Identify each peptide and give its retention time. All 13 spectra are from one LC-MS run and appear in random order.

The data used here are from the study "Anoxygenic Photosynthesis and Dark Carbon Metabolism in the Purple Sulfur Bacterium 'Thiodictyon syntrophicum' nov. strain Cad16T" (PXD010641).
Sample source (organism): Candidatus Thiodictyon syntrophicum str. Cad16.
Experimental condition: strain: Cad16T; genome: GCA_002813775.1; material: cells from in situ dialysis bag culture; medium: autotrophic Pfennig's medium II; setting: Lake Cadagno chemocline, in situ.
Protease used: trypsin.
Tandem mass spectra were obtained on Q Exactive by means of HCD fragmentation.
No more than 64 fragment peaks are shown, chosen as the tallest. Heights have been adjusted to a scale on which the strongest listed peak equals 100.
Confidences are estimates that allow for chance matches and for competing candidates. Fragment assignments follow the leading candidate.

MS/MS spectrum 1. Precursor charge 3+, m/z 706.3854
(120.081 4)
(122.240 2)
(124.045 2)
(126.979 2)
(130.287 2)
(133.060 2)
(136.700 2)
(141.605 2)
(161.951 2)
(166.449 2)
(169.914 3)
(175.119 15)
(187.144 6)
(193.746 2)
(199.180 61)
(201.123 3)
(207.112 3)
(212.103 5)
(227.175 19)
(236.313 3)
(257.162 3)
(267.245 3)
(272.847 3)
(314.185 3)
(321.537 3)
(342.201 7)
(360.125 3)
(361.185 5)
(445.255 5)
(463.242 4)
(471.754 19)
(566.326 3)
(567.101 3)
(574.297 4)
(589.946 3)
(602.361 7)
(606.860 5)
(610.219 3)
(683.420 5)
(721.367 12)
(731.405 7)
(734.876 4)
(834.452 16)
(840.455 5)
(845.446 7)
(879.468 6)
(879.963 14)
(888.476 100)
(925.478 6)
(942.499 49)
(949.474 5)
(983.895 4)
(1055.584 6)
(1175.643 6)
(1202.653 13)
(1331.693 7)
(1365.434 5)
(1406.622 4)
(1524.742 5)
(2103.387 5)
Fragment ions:
m/z 175.119: y1 +R
m/z 602.361: y5
m/z 731.405: y6 +E
m/z 845.446: y7 +N
m/z 942.499: y8 +P
m/z 471.754: y8++
m/z 1055.584: y9 +L
m/z 1202.653: y10 +F
m/z 1331.693: y11 +E
m/z 734.876: y12++ +H
m/z 888.476: y15++ +PPI
m/z 227.175: b2 +LL
m/z 342.201: b3 +D
m/z 1175.643: b10
m/z 257.162: y2-NH3
m/z 925.478: y8-NH3
m/z 463.242: y8-NH3++
m/z 879.468: y15-H2O++
m/z 879.963: y15-NH3++
m/z 199.180: a2
m/z 212.103: int(PN)
m/z 445.255: int(PPIH)
m/z 574.297: int(PPIHE)
m/z 721.367: int(PPIHEF)
m/z 120.081: immonium F
Best hit: LLDPPIHEFLPNENTLVR, probability 99%
RT (min): 79.4

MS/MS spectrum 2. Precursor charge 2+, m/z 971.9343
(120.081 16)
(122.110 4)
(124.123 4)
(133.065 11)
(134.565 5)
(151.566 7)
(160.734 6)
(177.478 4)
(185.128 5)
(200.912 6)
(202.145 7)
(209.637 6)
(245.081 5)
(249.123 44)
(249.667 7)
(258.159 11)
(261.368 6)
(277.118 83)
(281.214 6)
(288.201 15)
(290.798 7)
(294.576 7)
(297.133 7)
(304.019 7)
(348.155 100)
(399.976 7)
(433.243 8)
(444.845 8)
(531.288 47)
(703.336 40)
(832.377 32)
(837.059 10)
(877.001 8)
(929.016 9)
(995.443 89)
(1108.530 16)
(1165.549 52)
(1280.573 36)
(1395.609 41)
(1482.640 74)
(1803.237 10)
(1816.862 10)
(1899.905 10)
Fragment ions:
m/z 288.201: y2 +LR
m/z 531.288: y5 +GGE
m/z 703.336: y7 +GD
m/z 832.377: y8 +E
m/z 995.443: y9 +Y
m/z 1108.530: y10 +L
m/z 1165.549: y11 +G
m/z 1280.573: y12 +D
m/z 1395.609: y13 +D
m/z 1482.640: y14 +S
m/z 277.118: b2 +FE
m/z 348.155: b3 +A
m/z 249.123: a2
m/z 185.128: int(AL)
m/z 120.081: immonium F
Best hit: FEALSDDGLYEGDGGELR, probability 99%
RT (min): 69.9

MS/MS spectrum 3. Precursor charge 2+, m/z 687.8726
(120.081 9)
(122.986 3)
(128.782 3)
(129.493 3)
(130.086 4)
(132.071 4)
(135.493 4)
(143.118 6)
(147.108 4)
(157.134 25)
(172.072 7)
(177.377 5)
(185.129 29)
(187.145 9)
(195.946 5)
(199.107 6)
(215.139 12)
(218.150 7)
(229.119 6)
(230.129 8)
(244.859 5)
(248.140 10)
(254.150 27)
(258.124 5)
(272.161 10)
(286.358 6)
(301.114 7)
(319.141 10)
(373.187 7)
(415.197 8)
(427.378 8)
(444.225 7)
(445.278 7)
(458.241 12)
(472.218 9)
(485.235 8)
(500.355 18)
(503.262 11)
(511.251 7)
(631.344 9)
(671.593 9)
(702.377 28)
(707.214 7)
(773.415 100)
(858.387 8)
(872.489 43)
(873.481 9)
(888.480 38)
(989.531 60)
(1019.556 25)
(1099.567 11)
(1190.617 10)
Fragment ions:
m/z 218.150: y2 +AK
m/z 445.278: y4 +NL
m/z 631.344: y6 +AD
m/z 702.377: y7 +A
m/z 773.415: y8 +A
m/z 872.489: y9 +V
m/z 1019.556: y10 +F
m/z 1190.617: y12 +GN
m/z 185.129: b2 +LA
m/z 503.262: b5 +GNF
m/z 130.086: y1-NH3
m/z 157.134: a2
m/z 172.072: int(GN)
m/z 301.114: int(ADN)
m/z 319.141: int(GNF)
m/z 120.081: immonium F
Best hit: LAGNFVAAADNLAK, probability 99%
RT (min): 61.4

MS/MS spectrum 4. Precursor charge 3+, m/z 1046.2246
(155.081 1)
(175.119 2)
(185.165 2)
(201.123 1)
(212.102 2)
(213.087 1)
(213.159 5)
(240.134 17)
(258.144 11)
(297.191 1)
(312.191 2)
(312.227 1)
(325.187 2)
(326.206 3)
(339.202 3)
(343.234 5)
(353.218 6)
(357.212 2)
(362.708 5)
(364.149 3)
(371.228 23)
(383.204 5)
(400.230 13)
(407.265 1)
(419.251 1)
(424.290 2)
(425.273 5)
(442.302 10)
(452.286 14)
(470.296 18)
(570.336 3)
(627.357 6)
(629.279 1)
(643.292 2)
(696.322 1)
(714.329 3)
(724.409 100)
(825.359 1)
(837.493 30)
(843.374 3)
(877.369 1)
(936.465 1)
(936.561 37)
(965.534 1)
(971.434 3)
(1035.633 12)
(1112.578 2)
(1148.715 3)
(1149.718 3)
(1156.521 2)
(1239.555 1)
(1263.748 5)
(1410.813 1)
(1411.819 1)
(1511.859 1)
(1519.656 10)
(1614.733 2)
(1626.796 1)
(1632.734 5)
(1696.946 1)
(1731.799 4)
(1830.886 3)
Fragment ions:
m/z 175.119: y1 +R
m/z 400.230: y4 +PGA
m/z 570.336: y6 +GL
m/z 627.357: y7 +G
m/z 724.409: y8 +P
m/z 362.708: y8++
m/z 837.493: y9 +L
m/z 419.251: y9++
m/z 936.561: y10 +V
m/z 1035.633: y11 +V
m/z 1148.715: y12 +L
m/z 1263.748: y13 +D
m/z 1410.813: y14 +F
m/z 1511.859: y15 +T
m/z 1696.946: y17 +GQ
m/z 258.144: b3 +GTV
m/z 371.228: b4 +L
m/z 470.296: b5 +V
m/z 1112.578: b11
m/z 383.204: y4-NH3
m/z 240.134: b3-H2O
m/z 353.218: b4-H2O
m/z 452.286: b5-H2O
m/z 965.534: b10-H2O
m/z 343.234: a4
m/z 442.302: a5
m/z 155.081: int(PG)
m/z 185.165: int(VL-CO)
m/z 201.123: int(TV)
m/z 212.102: int(PGG)
m/z 213.087: int(PD)
m/z 213.159: int(VL)
m/z 312.227: int(VLV)
m/z 325.187: int(LPGG)
m/z 339.202: int(LPGA)
m/z 364.149: int(TFD)
m/z 643.292: int(PDSTLE)
m/z 1149.718: y12 iso1
m/z 1411.819: y14 iso1
Best hit: GTVLVPDSTLEAEQGQTFDLVVLPGGLPGAR, probability 99%
RT (min): 95.0

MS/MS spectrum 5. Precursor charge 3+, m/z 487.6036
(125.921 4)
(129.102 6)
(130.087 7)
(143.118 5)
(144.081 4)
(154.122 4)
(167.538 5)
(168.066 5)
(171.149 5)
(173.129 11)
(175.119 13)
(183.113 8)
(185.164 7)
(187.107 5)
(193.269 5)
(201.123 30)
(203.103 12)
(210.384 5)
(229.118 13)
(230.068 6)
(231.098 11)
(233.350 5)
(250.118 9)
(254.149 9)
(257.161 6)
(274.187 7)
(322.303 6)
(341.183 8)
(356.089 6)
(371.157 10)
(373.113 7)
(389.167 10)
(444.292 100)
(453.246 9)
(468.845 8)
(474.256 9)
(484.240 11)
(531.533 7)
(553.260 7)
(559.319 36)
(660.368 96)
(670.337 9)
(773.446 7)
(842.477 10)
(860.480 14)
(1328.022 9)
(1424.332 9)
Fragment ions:
m/z 175.119: y1 +R
m/z 274.187: y2 +V
m/z 444.292: y4 +GI
m/z 559.319: y5 +D
m/z 660.368: y6 +T
m/z 773.446: y7 +I
m/z 860.480: y8 +S
m/z 231.098: b2 +TE
m/z 389.167: b4 +GT
m/z 257.161: y2-NH3
m/z 842.477: y8-H2O
m/z 371.157: b4-H2O
m/z 484.240: b5-H2O
m/z 670.337: b7-H2O
m/z 203.103: a2
m/z 173.129: int(SI-CO)
m/z 183.113: int(SI-H2O)
m/z 187.107: int(VS)
m/z 201.123: int(SI)
Best hit: TEGTIVSITDGIVR, probability 99%
RT (min): 70.3

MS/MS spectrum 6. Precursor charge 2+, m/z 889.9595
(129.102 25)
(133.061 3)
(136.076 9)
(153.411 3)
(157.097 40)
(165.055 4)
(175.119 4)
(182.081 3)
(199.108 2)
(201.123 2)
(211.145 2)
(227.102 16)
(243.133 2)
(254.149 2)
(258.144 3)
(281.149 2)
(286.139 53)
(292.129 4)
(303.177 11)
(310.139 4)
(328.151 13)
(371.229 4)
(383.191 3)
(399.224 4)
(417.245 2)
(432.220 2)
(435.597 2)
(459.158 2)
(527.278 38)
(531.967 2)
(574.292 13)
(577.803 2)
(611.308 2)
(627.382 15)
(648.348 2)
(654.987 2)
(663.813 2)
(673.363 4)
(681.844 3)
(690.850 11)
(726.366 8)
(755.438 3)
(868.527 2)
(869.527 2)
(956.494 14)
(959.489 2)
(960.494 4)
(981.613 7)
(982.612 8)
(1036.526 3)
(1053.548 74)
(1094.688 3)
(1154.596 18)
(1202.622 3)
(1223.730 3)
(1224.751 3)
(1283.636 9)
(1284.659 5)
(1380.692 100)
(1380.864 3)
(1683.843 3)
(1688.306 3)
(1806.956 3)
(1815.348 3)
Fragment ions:
m/z 175.119: y1 +R
m/z 303.177: y2 +Q
m/z 432.220: y3 +E
m/z 574.292: y5 +AA
m/z 673.363: y6 +V
m/z 956.494: y8 +PW
m/z 1053.548: y9 +P
m/z 527.278: y9++
m/z 1154.596: y10 +T
m/z 577.803: y10++
m/z 1283.636: y11 +E
m/z 1380.692: y12 +P
m/z 690.850: y12++
m/z 157.097: b2 +GV
m/z 286.139: b3 +E
m/z 399.224: b4 +L
m/z 726.366: b7 +PET
m/z 1036.526: y9-NH3
m/z 681.844: y12-H2O++
m/z 129.102: a2
m/z 258.144: a3
m/z 371.229: a4
m/z 199.108: int(TP)
m/z 211.145: int(LP)
m/z 227.102: int(PE)
m/z 243.133: int(EL)
m/z 310.139: int(PET-H2O)
m/z 328.151: int(PET)
Best hit: GVELPETPPWVAAEQR, probability 99%
RT (min): 77.4

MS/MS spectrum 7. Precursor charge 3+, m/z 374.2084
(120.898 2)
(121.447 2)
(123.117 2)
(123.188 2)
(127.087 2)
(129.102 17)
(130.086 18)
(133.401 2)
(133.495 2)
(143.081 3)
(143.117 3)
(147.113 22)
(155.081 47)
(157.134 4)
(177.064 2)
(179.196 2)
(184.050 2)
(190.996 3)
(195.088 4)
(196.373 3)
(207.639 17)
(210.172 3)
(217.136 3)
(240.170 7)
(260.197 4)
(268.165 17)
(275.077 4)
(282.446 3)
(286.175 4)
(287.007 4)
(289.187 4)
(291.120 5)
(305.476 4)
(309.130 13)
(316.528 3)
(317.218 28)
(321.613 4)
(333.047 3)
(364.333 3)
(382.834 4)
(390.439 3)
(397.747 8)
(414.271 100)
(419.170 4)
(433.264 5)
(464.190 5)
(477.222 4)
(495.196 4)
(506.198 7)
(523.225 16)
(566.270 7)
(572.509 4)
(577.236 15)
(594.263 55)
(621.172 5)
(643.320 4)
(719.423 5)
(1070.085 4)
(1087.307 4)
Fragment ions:
m/z 147.113: y1 +K
m/z 260.197: y2 +I
m/z 317.218: y3 +G
m/z 414.271: y4 +P
m/z 207.639: y4++
m/z 309.130: b3 +NGH
m/z 523.225: b5 +VD
m/z 594.263: b6 +A
m/z 129.102: y1-H2O
m/z 130.086: y1-NH3
m/z 291.120: b3-H2O
m/z 506.198: b5-NH3
m/z 577.236: b6-NH3
m/z 566.270: a6
m/z 127.087: int(PG-CO)
m/z 155.081: int(PG)
m/z 195.088: int(GH)
m/z 268.165: int(IPG)
Best hit: NGHVDAIPGIK, probability 99%
RT (min): 28.2

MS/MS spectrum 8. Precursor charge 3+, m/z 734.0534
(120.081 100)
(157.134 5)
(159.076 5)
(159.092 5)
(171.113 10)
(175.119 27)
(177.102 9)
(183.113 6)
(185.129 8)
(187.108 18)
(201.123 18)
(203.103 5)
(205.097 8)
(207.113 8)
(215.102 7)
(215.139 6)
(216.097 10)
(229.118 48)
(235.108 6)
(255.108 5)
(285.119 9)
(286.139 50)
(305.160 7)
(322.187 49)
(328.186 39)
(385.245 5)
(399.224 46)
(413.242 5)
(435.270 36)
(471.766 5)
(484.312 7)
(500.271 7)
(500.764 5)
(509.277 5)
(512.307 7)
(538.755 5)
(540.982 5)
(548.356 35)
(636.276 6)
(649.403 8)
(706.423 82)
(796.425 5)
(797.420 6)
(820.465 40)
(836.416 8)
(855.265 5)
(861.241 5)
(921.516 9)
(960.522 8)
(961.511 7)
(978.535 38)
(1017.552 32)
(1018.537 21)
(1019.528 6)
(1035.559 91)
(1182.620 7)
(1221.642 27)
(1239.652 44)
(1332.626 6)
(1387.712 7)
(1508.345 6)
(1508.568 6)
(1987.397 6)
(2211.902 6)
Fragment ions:
m/z 175.119: y1 +R
m/z 322.187: y2 +F
m/z 435.270: y3 +I
m/z 548.356: y4 +L
m/z 649.403: y5 +T
m/z 706.423: y6 +G
m/z 820.465: y7 +N
m/z 921.516: y8 +T
m/z 978.535: y9 +G
m/z 1035.559: y10 +G
m/z 1182.620: y11 +F
m/z 1239.652: y12 +G
m/z 229.118: b2 +ID
m/z 328.186: b3 +V
m/z 399.224: b4 +A
m/z 512.307: b5 +L
m/z 305.160: y2-NH3
m/z 960.522: y9-H2O
m/z 1017.552: y10-H2O
m/z 509.277: y10-H2O++
m/z 1221.642: y12-H2O
m/z 836.416: y16-NH3++
m/z 796.425: b8-H2O
m/z 201.123: a2
m/z 484.312: a5
m/z 157.134: int(AL-CO)
m/z 159.076: int(GT)
m/z 171.113: int(VA)
m/z 177.102: int(FG-CO)
m/z 185.129: int(AL)
m/z 187.108: int(DV-CO)
m/z 205.097: int(FG)
m/z 207.113: int(SF-CO)
m/z 215.102: int(DV)
m/z 215.139: int(LT)
m/z 216.097: int(TN)
m/z 235.108: int(SF)
m/z 286.139: int(DVA)
m/z 385.245: int(VALT)
m/z 120.081: immonium F
Best hit: IDVALTNSFGFGGTNGTLIFR, probability 99%
RT (min): 93.6

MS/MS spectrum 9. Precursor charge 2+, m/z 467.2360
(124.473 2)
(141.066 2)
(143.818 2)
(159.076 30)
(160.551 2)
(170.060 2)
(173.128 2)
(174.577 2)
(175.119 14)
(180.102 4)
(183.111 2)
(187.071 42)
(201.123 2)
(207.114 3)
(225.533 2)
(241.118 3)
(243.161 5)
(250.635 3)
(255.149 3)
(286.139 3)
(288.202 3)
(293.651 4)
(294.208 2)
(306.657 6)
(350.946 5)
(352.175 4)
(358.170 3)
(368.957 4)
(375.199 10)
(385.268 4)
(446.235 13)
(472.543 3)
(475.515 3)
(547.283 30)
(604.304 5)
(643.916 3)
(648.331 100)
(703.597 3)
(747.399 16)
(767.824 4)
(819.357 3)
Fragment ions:
m/z 175.119: y1 +R
m/z 375.199: y3 +AE
m/z 446.235: y4 +A
m/z 547.283: y5 +T
m/z 648.331: y6 +T
m/z 747.399: y7 +V
m/z 187.071: b2 +DA
m/z 286.139: b3 +V
m/z 358.170: y3-NH3
m/z 159.076: a2
m/z 173.128: int(VT-CO)
m/z 183.111: int(VT-H2O)
m/z 201.123: int(VT)
Best hit: DAVTTAAER, probability 99%
RT (min): 16.2

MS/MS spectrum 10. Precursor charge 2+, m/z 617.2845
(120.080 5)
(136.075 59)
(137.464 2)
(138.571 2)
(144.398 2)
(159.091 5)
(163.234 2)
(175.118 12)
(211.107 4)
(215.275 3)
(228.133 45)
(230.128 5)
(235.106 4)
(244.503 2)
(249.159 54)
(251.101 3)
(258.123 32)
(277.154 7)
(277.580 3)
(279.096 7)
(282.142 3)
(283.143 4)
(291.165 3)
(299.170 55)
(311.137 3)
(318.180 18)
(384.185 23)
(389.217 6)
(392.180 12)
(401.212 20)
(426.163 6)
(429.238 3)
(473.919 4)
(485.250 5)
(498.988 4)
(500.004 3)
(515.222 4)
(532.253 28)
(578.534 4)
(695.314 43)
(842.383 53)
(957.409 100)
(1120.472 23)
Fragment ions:
m/z 175.118: y1 +R
m/z 401.212: y3 +PE
m/z 532.253: y4 +M
m/z 695.314: y5 +Y
m/z 842.383: y6 +F
m/z 957.409: y7 +D
m/z 1120.472: y8 +Y
m/z 277.154: b2 +IY
m/z 392.180: b3 +D
m/z 384.185: y3-NH3
m/z 515.222: y4-NH3
m/z 249.159: a2
m/z 251.101: int(YD-CO)
m/z 279.096: int(YD)
m/z 283.143: int(FY-CO)
m/z 311.137: int(FY)
m/z 426.163: int(YDF)
m/z 120.080: immonium F
m/z 136.075: immonium Y
Best hit: IYDFYMPER, probability 99%
RT (min): 64.0

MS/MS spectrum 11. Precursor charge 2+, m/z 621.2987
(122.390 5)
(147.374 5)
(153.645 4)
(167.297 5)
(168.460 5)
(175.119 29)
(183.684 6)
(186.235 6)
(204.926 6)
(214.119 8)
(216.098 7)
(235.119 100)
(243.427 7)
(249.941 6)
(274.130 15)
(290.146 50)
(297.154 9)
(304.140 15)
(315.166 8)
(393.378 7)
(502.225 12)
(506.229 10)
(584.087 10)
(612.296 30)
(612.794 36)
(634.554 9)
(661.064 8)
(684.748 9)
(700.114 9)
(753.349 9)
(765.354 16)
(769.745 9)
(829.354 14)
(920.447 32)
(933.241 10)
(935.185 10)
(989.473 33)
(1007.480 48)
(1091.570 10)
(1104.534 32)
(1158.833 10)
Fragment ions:
m/z 175.119: y1 +R
m/z 290.146: y2 +D
m/z 502.225: y4 +PD
m/z 920.447: y8
m/z 1007.480: y9 +S
m/z 1104.534: y10 +P
m/z 235.119: b2 +HP
m/z 989.473: y9-H2O
m/z 304.140: b3-H2O
m/z 612.296: p-H2O++
m/z 612.794: p-H2O++ iso1
Best hit: HPSGLFTPDDR, probability 99%
RT (min): 29.1

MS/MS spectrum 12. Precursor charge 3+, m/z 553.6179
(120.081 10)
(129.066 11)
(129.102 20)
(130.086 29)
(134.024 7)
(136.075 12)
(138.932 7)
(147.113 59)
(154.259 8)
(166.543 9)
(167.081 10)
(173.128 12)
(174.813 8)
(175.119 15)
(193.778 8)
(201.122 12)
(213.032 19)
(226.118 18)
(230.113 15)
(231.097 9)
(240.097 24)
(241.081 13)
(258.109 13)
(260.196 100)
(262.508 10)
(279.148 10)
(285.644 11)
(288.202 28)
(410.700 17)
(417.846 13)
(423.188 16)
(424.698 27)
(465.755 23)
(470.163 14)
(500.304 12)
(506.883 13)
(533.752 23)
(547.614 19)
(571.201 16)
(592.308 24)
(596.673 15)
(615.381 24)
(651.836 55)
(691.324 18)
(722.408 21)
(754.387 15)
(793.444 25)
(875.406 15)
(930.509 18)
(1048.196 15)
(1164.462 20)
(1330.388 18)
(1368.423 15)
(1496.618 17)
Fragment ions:
m/z 147.113: y1 +K
m/z 260.196: y2 +L
m/z 722.408: y6
m/z 793.444: y7 +A
m/z 930.509: y8 +H
m/z 465.755: y8++
m/z 651.836: y12++
m/z 258.109: b2 +QE
m/z 129.102: y1-H2O
m/z 130.086: y1-NH3
m/z 592.308: y11-H2O++
m/z 240.097: b2-H2O
m/z 241.081: b2-NH3
m/z 424.698: b8-H2O++
m/z 533.752: b10-H2O++
m/z 691.324: b13-H2O++
m/z 230.113: a2
m/z 547.614: p-H2O+++
m/z 173.128: int(VT-CO)
m/z 201.122: int(VT)
m/z 231.097: int(TE)
m/z 120.081: immonium F
Best hit: QEVTEAAHAFISDLK, probability 99%
RT (min): 63.8

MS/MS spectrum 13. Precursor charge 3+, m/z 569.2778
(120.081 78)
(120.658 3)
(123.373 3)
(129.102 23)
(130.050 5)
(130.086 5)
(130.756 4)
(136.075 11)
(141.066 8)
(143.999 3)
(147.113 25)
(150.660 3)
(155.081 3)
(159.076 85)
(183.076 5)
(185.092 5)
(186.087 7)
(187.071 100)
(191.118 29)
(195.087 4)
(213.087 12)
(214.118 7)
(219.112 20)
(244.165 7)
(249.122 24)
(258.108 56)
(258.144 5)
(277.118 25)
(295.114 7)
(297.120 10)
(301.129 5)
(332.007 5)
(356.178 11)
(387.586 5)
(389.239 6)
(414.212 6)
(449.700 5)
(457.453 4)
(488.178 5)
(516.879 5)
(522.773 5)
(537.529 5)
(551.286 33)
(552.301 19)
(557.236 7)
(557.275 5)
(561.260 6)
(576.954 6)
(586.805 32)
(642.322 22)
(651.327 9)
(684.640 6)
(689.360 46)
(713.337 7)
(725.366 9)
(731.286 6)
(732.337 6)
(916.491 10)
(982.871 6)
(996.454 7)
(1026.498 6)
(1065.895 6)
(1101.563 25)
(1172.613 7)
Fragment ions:
m/z 147.113: y1 +K
m/z 389.239: y3 +LE
m/z 552.301: y4 +Y
m/z 689.360: y5 +H
m/z 916.491: y7 +NI
m/z 522.773: y9++ +GA
m/z 1101.563: y10 +G
m/z 551.286: y10++
m/z 1172.613: y11 +A
m/z 586.805: y11++
m/z 651.327: y12++ +E
m/z 187.071: b2 +DA
m/z 258.108: b3 +A
m/z 129.102: y1-H2O
m/z 130.086: y1-NH3
m/z 258.144: y2-H2O
m/z 642.322: y12-H2O++
m/z 159.076: a2
m/z 186.087: int(AN)
m/z 191.118: int(AF-CO)
m/z 219.112: int(AF)
m/z 249.122: int(FE-CO)
m/z 277.118: int(FE)
m/z 301.129: int(HY)
m/z 414.212: int(IHY)
m/z 120.081: immonium F
m/z 136.075: immonium Y
Best hit: DAAFEAGGANIHYLEK, probability 99%
RT (min): 52.6